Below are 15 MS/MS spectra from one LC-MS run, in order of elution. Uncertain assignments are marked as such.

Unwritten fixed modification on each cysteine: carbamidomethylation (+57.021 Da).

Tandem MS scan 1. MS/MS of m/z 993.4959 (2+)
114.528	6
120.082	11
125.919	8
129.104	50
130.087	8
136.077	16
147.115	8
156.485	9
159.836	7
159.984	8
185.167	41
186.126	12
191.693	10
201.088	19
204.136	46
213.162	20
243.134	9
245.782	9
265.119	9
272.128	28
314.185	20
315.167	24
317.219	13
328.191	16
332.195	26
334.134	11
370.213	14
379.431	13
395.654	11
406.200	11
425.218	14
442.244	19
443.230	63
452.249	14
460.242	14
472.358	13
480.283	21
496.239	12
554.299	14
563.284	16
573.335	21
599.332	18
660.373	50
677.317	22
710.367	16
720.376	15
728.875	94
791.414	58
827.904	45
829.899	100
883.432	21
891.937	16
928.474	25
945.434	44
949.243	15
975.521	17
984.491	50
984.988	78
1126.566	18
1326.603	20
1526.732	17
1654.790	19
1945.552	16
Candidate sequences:
1. VLDSDGSDRLHMSLQQGK | secure, 99%
Monoisotopic mass: 1984.9636 Da
Fragment assignments: 129.104 y1-H2O, 130.087 y1-NH3, 147.115 y1, 185.167 a2, 186.126 y2-H2O, 204.136 y2, 213.162 b2, 314.185 y3-H2O, 315.167 y3-NH3, 328.191 b3, 332.195 y3, 370.213 internal LQQ, 442.244 y4-H2O, 443.230 y4-NH3, 573.335 y5, 599.332 y10^2, 660.373 y6, 728.875 y13^2, 791.414 y7, 827.904 b15^2, 829.899 y15^2, 883.432 b16-NH3^2, 891.937 b16^2, 928.474 y8, 945.434 b9, 984.491 prec-H2O^2, 984.988 prec-NH3^2, 1326.603 b12, 1526.732 b14, 1654.790 b15

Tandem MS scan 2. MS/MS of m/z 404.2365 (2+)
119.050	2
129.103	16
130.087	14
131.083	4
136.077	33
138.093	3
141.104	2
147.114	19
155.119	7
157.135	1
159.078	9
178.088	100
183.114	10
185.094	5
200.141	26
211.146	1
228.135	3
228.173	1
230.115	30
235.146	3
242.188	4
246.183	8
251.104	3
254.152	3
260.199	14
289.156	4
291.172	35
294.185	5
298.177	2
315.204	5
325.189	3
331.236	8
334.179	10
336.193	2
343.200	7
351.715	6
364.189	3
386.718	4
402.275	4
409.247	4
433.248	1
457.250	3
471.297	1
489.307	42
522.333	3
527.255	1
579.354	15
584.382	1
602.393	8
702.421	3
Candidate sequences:
1. [Acetyl]-YLSAALK | secure, 99%
Monoisotopic mass: 806.4538 Da
Fragment assignments: 129.103 y1-H2O, 130.087 y1-NH3, 131.083 internal SA-CO, 136.077 immonium Y, 147.114 y1, 159.078 internal SA, 178.088 a1, 230.115 internal SAA, 242.188 y2-H2O, 260.199 y2, 291.172 a2, 331.236 y3, 343.200 internal LSAA, 402.275 y4, 471.297 y5-H2O, 489.307 y5, 584.382 y6-H2O, 602.393 y6

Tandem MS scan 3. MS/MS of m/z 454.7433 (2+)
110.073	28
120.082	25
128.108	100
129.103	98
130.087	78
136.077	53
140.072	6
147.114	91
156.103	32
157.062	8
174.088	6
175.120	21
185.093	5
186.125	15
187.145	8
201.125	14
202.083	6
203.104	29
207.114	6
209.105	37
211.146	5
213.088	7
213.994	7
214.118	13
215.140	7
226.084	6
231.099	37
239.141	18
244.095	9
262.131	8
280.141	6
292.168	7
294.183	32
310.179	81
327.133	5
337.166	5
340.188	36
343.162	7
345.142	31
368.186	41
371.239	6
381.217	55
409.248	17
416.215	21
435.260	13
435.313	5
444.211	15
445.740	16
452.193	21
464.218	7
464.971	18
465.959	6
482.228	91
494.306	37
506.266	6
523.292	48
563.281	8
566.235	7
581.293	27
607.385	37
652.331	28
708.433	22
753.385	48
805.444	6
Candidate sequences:
1. [Acetyl]-LTENVYK | secure, 99%
Monoisotopic mass: 907.4651 Da
Fragment assignments: 128.108 a1, 129.103 y1-H2O, 130.087 y1-NH3, 136.077 immonium Y, 147.114 y1, 156.103 b1, 186.125 internal NV-CO, 203.104 internal TE-CO, 213.088 internal TE-H2O, 214.118 internal NV, 226.084 internal EN-H2O, 231.099 internal TE, 239.141 b2-H2O, 244.095 internal EN, 292.168 y2-H2O, 310.179 y2, 327.133 internal TEN-H2O, 343.162 internal ENV, 345.142 internal TEN, 368.186 b3-H2O, 409.248 y3, 444.211 internal TENV, 445.740 prec-H2O^2, 482.228 b4-H2O, 506.266 y4-NH3, 523.292 y4, 581.293 b5-H2O, 652.331 y5, 753.385 y6

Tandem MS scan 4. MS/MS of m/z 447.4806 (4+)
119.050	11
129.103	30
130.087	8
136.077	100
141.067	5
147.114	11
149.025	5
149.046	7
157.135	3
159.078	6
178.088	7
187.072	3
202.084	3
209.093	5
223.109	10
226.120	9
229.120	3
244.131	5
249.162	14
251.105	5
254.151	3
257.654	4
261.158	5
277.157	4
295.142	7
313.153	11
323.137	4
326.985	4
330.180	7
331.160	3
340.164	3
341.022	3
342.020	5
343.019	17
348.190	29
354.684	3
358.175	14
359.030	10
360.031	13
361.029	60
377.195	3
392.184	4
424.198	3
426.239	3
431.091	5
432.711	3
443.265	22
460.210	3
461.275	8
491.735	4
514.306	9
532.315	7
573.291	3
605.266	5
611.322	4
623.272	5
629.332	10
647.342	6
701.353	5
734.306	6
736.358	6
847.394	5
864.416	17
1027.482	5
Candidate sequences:
1. YSDKELQYIDAISNK | secure, 99%
Monoisotopic mass: 1785.8785 Da
Fragment assignments: 129.103 y1-H2O, 130.087 y1-NH3, 136.077 immonium Y, 147.114 y1, 159.078 internal DA-CO, 187.072 internal DA, 202.084 internal SN, 223.109 a2, 229.120 internal ID, 244.131 y2-NH3, 249.162 internal YI-CO, 251.105 b2, 257.654 y5-H2O^2, 261.158 y2, 277.157 internal YI, 330.180 y3-H2O, 331.160 y3-NH3, 348.190 y3, 392.184 internal YID, 424.198 b7-NH3^2, 432.711 b7^2, 443.265 y4-H2O, 460.210 internal SDKE, 461.275 y4, 514.306 y5-H2O, 532.315 y5, 605.266 b5-H2O, 623.272 b5, 629.332 y6-H2O, 647.342 y6, 736.358 b6, 847.394 b7-NH3, 864.416 b7, 1027.482 b8

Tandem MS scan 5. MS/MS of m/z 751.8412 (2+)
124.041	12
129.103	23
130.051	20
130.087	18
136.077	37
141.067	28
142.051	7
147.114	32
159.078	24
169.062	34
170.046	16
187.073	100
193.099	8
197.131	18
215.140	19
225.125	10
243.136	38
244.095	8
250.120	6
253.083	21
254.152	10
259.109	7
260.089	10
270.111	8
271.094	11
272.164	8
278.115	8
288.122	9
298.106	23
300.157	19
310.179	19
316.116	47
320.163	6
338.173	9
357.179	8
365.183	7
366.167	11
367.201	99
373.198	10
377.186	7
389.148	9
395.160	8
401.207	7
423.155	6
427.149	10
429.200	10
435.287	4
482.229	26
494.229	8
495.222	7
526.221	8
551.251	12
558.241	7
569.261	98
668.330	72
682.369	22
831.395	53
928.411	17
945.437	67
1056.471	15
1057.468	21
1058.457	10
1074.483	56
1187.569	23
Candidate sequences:
1. Q[Deamidated]GELENYVSDGYK | secure, 99%
Monoisotopic mass: 1501.6573 Da
Fragment assignments: 129.103 y1-H2O, 130.087 y1-NH3, 136.077 immonium Y, 147.114 y1, 159.078 a2, 169.062 b2-H2O, 170.046 b2-NH3, 187.073 b2, 215.140 internal EL-CO, 225.125 internal EL-H2O, 243.136 internal EL, 244.095 internal EN, 250.120 internal NY-CO, 260.089 internal SDG, 278.115 internal NY, 288.122 a3, 298.106 b3-H2O, 300.157 internal GEL, 310.179 y2, 316.116 b3, 357.179 internal LEN, 367.201 y3, 377.186 internal NYV, 401.207 a4, 423.155 internal SDGY, 429.200 b4, 482.229 y4, 551.251 y5-H2O, 558.241 b5, 569.261 y5, 668.330 y6, 831.395 y7, 928.411 y8-NH3, 945.437 y8, 1056.471 y9-H2O, 1074.483 y9, 1187.569 y10

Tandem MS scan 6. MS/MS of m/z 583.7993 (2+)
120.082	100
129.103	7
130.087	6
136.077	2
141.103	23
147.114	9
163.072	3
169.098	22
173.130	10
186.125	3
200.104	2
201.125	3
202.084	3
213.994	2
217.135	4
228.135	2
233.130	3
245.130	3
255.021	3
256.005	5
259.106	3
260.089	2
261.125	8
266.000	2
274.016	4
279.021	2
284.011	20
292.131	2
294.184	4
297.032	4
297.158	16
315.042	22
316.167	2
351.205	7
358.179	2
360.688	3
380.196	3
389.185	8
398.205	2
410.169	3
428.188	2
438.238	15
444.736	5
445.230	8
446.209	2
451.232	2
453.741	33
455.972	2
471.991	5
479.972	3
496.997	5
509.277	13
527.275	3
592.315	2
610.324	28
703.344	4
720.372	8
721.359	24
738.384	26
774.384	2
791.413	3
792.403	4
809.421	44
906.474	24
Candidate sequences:
1. [Acetyl]-AFPAQTASGFK | secure, 99%
Monoisotopic mass: 1165.5768 Da
Fragment assignments: 120.082 immonium F, 129.103 y1-H2O, 130.087 y1-NH3, 141.103 internal PA-CO, 147.114 y1, 169.098 internal PA, 200.104 internal AQ, 217.135 internal FP-CO, 233.130 a2, 245.130 internal FP, 261.125 b2, 292.131 internal SGF, 294.184 y2, 297.158 internal PAQ, 316.167 internal FPA, 351.205 y3, 358.179 b3, 360.688 y7-H2O^2, 398.205 internal PAQT, 438.238 y4, 444.736 y9-H2O^2, 445.230 y9-NH3^2, 453.741 y9^2, 509.277 y5, 527.275 y10^2, 592.315 y6-H2O, 610.324 y6, 720.372 y7-H2O, 721.359 y7-NH3, 738.384 y7, 791.413 y8-H2O, 809.421 y8, 906.474 y9

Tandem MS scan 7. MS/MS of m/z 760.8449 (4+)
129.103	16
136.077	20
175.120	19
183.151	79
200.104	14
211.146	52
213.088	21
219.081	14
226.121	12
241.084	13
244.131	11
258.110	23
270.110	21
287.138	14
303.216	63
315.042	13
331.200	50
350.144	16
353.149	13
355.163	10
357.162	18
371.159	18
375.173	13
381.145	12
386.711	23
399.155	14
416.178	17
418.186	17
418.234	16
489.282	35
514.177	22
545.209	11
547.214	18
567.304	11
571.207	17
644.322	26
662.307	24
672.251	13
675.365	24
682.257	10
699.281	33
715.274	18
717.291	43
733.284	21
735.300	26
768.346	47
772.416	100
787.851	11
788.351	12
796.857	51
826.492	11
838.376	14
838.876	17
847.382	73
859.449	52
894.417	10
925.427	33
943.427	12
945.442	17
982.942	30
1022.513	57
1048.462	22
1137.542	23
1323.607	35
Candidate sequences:
1. MSAQESTPIMN[Deamidated]GVTGPDGEDYSPWADRK | secure, 99%
Monoisotopic mass: 3039.3226 Da
Fragment assignments: 129.103 y1-H2O, 136.077 immonium Y, 183.151 internal PI-CO, 200.104 internal AQ, 211.146 internal PI, 213.088 internal PD, 219.081 b2, 258.110 internal QE, 270.110 internal GPD, 287.138 internal SAQ, 303.216 y2, 371.159 internal TGPD, 386.711 y6^2, 399.155 internal PDGE, 416.178 internal SAQE, 489.282 y4, 662.307 y11^2, 675.365 y5, 717.291 b7-H2O, 735.300 b7, 768.346 y13^2, 772.416 y6, 787.851 y14-H2O^2, 788.351 y14-NH3^2, 796.857 y14^2, 838.376 y15-H2O^2, 838.876 y15-NH3^2, 847.382 y15^2, 859.449 y7, 925.427 y17^2, 945.442 b9, 982.942 y18^2, 1022.513 y8, 1048.462 y19^2, 1137.542 y9, 1323.607 y11

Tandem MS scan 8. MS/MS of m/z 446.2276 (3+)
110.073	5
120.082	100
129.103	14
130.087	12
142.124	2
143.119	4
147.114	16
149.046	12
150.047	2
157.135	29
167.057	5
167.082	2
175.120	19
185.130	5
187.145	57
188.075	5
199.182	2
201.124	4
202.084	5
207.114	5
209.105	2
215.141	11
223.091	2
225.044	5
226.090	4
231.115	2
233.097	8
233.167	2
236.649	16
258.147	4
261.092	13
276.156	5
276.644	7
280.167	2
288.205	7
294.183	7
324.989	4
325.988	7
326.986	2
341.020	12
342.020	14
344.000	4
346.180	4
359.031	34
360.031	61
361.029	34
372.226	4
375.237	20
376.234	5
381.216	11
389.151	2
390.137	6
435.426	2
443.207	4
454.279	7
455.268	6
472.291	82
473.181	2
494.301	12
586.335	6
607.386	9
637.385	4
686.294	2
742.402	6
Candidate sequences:
1. TIMEQ[Deamidated]FNPSLR | probable, 95%
Monoisotopic mass: 1335.6493 Da
Fragment assignments: 120.082 immonium F, 175.120 y1, 187.145 a2, 201.124 internal SL, 215.141 b2, 233.097 internal ME-CO, 236.649 y4^2, 261.092 internal ME, 288.205 y2, 346.180 b3, 375.237 y3, 390.137 internal MEQ[Deamidated], 454.279 y4-H2O, 455.268 y4-NH3, 472.291 y4, 586.335 y5

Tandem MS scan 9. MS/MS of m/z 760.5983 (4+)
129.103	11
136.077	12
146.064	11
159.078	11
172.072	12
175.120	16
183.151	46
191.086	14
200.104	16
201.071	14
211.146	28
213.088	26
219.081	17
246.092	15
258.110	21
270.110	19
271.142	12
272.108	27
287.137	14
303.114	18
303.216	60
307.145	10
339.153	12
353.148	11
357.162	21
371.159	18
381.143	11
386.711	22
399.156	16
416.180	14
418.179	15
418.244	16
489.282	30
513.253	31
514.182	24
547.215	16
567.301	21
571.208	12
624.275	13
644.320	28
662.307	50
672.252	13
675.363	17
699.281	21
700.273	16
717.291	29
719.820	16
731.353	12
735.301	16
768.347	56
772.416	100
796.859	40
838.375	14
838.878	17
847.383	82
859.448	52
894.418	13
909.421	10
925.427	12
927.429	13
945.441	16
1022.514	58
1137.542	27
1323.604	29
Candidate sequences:
1. MSAQESTPIMNGVTGPDGEDYSPWADRK | secure, 99%
Monoisotopic mass: 3038.3386 Da
Fragment assignments: 129.103 y1-H2O, 136.077 immonium Y, 159.078 internal SA, 172.072 internal NG, 183.151 internal PI-CO, 191.086 a2, 200.104 internal AQ, 201.071 b2-H2O, 211.146 internal PI, 213.088 internal PD, 219.081 b2, 246.092 internal MN, 258.110 internal QE, 270.110 internal GPD, 271.142 internal NGV, 272.108 b3-H2O, 287.137 internal SAQ, 303.114 internal MNG, 303.216 y2, 371.159 internal TGPD, 386.711 y6^2, 399.156 internal PDGE, 416.180 internal SAQE, 418.179 b4, 418.244 y3, 489.282 y4, 513.253 internal PIMNG, 514.182 internal PDGED, 662.307 y11^2, 675.363 y5, 717.291 b7-H2O, 719.820 y12^2, 735.301 b7, 768.347 y13^2, 772.416 y6, 796.859 y14^2, 838.375 y15-H2O^2, 838.878 y15-H2O^2 iso1, 847.383 y15^2, 859.448 y7, 925.427 y17^2, 927.429 b9-H2O, 945.441 b9, 1022.514 y8, 1137.542 y9, 1323.604 y11

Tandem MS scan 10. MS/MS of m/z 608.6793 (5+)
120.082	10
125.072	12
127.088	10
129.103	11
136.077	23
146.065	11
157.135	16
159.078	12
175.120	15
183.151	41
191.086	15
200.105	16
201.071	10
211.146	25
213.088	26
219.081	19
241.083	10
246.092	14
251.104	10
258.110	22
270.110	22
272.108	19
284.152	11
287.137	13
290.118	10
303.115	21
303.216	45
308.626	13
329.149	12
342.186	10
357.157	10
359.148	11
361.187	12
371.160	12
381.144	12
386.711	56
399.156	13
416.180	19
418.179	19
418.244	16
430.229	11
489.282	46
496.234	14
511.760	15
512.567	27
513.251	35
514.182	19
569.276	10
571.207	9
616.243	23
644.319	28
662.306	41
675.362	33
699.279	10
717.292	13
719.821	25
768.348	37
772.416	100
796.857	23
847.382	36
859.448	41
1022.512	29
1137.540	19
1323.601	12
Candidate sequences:
1. MSAQESTPIMNGVTGPDGEDYSPWADRK | secure, 99%
Monoisotopic mass: 3038.3386 Da
Fragment assignments: 129.103 y1-H2O, 136.077 immonium Y, 159.078 internal SA, 183.151 internal PI-CO, 191.086 a2, 200.105 internal AQ, 201.071 b2-H2O, 211.146 internal PI, 213.088 internal PD, 219.081 b2, 246.092 internal MN, 251.104 internal YS, 258.110 internal QE, 270.110 internal GPD, 272.108 b3-H2O, 287.137 internal SAQ, 290.118 b3, 303.115 internal MNG, 303.216 y2, 329.149 internal AQE, 342.186 internal PIM, 371.160 internal TGPD, 386.711 y6^2, 399.156 internal PDGE, 416.180 internal SAQE, 418.179 b4, 418.244 y3, 430.229 y7^2, 489.282 y4, 511.760 y8^2, 512.567 y13^3, 513.251 internal PIMNG, 514.182 internal PDGED, 569.276 y9^2, 616.243 b6-H2O, 662.306 y11^2, 675.362 y5, 717.292 b7-H2O, 719.821 y12^2, 768.348 y13^2, 772.416 y6, 796.857 y14^2, 847.382 y15^2, 859.448 y7, 1022.512 y8, 1137.540 y9, 1323.601 y11

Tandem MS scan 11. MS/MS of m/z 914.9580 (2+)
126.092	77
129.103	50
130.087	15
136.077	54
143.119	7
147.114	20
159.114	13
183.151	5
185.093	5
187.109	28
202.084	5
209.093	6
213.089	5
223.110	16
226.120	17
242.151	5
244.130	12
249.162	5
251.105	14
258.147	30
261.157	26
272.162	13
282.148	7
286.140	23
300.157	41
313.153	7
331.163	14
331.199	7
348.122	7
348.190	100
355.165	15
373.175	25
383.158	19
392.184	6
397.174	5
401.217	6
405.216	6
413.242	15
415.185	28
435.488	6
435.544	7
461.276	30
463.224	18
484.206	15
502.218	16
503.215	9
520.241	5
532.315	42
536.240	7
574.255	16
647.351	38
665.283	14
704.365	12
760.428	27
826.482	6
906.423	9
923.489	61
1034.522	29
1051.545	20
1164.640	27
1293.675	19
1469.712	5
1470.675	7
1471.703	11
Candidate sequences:
1. [Acetyl]-YSDKELQYIDAISNK | uncertain, 60%
2. YSDK[Acetyl]ELQYIDAISNK | uncertain, 40%
The peaks do not settle the modification site.
Fragment assignments under the best match: 129.103 y1-H2O, 130.087 y1-NH3, 136.077 immonium Y, 147.114 y1, 202.084 internal SN, 242.151 internal LQ, 244.130 y2-NH3, 258.147 internal KE, 261.157 y2, 272.162 internal AIS, 300.157 internal IDA, 331.163 y3-NH3, 348.190 y3, 355.165 internal DKE-H2O, 373.175 internal DKE, 392.184 internal YID, 405.216 internal LQY, 413.242 internal IDAI, 461.276 y4, 463.224 internal YIDA, 520.241 internal QYID, 532.315 y5, 536.240 b4, 665.283 b5, 760.428 y7, 906.423 b7, 923.489 y8, 1034.522 y9-NH3, 1051.545 y9, 1164.640 y10, 1293.675 y11

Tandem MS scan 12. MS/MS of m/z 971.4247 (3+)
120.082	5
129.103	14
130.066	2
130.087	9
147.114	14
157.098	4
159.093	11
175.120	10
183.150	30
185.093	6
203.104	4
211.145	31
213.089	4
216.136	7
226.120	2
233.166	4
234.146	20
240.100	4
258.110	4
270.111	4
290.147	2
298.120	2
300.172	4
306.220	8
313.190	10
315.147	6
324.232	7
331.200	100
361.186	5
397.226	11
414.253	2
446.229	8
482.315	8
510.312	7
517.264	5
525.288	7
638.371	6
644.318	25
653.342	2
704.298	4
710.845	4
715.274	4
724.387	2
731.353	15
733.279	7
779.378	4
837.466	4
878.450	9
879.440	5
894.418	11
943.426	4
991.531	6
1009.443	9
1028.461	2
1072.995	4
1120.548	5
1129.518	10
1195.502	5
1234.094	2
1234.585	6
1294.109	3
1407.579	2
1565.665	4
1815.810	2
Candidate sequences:
1. MSAQESTPIMN[Deamidated]GVTGPDGEDYSPWADR | favoured, 80%
2. MSAQ[Deamidated]ESTPIMNGVTGPDGEDYSPWADR | outside chance, 10%
The peaks do not settle the modification site.
Fragment assignments under the best match: 159.093 immonium W, 175.120 y1, 290.147 y2, 361.186 y3, 644.318 y5, 704.298 y12^2, 731.353 y6, 894.418 y7, 1009.443 y8, 1195.502 y10, 1407.579 y12, 1565.665 y14

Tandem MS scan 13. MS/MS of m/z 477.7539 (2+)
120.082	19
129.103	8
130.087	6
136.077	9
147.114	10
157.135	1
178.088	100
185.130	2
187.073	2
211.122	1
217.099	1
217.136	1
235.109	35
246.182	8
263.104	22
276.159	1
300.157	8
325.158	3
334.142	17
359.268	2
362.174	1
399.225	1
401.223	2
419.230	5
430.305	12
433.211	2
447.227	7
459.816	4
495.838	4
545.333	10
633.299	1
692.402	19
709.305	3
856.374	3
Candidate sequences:
1. [Acetyl]-GYFDALVK | secure, 99%
Monoisotopic mass: 953.4858 Da
Fragment assignments: 120.082 immonium F, 129.103 y1-H2O, 130.087 y1-NH3, 136.077 immonium Y, 147.114 y1, 157.135 internal AL-CO, 185.130 internal AL, 187.073 internal DA, 235.109 a2, 246.182 y2, 263.104 b2, 300.157 internal DAL, 334.142 internal FDA, 359.268 y3, 399.225 internal DALV, 419.230 y7-H2O^2, 430.305 y4, 447.227 internal FDAL, 545.333 y5, 692.402 y6

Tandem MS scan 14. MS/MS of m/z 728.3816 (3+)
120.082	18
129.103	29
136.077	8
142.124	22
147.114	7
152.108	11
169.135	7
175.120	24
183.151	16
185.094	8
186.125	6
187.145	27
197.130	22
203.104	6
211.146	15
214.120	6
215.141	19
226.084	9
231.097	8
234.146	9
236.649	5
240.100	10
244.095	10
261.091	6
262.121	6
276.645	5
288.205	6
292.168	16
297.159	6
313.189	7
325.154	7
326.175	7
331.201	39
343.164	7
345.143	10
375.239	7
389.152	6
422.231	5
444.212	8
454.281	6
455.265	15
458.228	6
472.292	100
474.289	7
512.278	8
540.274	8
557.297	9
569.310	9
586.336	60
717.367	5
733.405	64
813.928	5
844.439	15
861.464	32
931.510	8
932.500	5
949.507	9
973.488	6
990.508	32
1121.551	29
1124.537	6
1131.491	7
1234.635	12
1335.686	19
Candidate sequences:
1. LTENVYKTIMEQFNPSLR | secure, 99%
Monoisotopic mass: 2182.1092 Da
Fragment assignments: 120.082 immonium F, 136.077 immonium Y, 175.120 y1, 185.094 internal PS, 186.125 internal NV-CO, 187.145 a2, 197.130 b2-H2O, 214.120 internal NV, 215.141 b2, 226.084 internal EN-H2O, 236.649 y4^2, 244.095 internal EN, 261.091 internal ME, 262.121 internal FN, 288.205 y2, 292.168 internal YK, 325.154 internal ENV-H2O, 326.175 b3-H2O, 343.164 internal ENV, 345.143 internal TEN, 375.239 y3, 389.152 internal MEQ, 422.231 y7-H2O^2, 444.212 internal TENV, 454.281 y4-H2O, 455.265 y4-NH3, 458.228 b4, 472.292 y4, 540.274 b5-NH3, 557.297 b5, 569.310 y5-NH3, 586.336 y5, 733.405 y6, 813.928 y13^2, 844.439 y7-NH3, 861.464 y7, 949.507 b8, 973.488 y8-NH3, 990.508 y8, 1121.551 y9, 1234.635 y10, 1335.686 y11

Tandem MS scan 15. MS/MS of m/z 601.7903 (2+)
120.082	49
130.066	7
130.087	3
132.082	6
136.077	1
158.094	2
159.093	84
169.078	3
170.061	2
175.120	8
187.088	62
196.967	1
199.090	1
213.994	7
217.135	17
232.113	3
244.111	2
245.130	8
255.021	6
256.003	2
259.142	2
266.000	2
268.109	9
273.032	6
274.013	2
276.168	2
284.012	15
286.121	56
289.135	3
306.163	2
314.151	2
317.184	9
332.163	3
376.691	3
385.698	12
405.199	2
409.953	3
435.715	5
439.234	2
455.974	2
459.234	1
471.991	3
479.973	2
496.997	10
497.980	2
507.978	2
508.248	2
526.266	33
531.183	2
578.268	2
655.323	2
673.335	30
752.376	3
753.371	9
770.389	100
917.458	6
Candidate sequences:
1. [Acetyl]-GWFPFSYTR | secure, 99%
Monoisotopic mass: 1201.5556 Da
Fragment assignments: 120.082 immonium F, 136.077 immonium Y, 158.094 y1-NH3, 159.093 immonium W, 175.120 y1, 217.135 internal FP-CO, 245.130 internal FP, 259.142 y2-NH3, 268.109 b2-H2O, 276.168 y2, 286.121 b2, 314.151 internal PFS-H2O, 332.163 internal PFS, 376.691 y6-H2O^2, 385.698 y6^2, 405.199 a3, 439.234 y3, 459.234 y7^2, 526.266 y4, 655.323 y5-H2O, 673.335 y5, 752.376 y6-H2O, 770.389 y6, 917.458 y7

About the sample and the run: The sample was taken from Homo sapiens. Digest: trypsin. Fragmentation = HCD.